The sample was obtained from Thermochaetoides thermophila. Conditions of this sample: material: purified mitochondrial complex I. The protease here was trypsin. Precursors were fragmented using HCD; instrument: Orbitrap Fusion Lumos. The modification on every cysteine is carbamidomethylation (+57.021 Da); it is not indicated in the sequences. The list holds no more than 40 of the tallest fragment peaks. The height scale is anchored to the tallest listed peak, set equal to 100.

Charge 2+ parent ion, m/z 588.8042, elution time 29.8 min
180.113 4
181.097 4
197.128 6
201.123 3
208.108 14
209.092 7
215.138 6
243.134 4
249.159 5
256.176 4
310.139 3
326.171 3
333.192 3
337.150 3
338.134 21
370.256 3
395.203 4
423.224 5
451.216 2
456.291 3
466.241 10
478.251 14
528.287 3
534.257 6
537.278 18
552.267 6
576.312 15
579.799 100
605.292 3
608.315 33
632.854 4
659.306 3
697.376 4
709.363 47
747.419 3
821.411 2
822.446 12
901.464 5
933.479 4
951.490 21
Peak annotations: 395.20 is y3 +GYR, 466.24 is y4 +A, 537.28 is y5 +A, 608.32 is y6 +A, 709.36 is y7 +T, 822.45 is y8 +L, 951.49 is y9 +E, 933.48 is y9-H2O, 208.11 is b2-H2O, 209.09 is b2-NH3, 337.15 is b3-H2O, 338.13 is b3-NH3, 451.22 is b4-NH3, 552.27 is b5-NH3, 821.41 is b9-H2O, 579.80 is precursor-H2O²⁺, 197.13 is internal LT-H2O, 215.14 is internal LT, 243.13 is internal EL
Peptide: QPELTAAAGYR
Reliability: very high
Formula: C51H81N15O17; Monoisotopic mass: 1175.5935 Da; Error: +0.3 ppm; Cleavages seen: 7 of 10; Species: Chaetomium thermophilum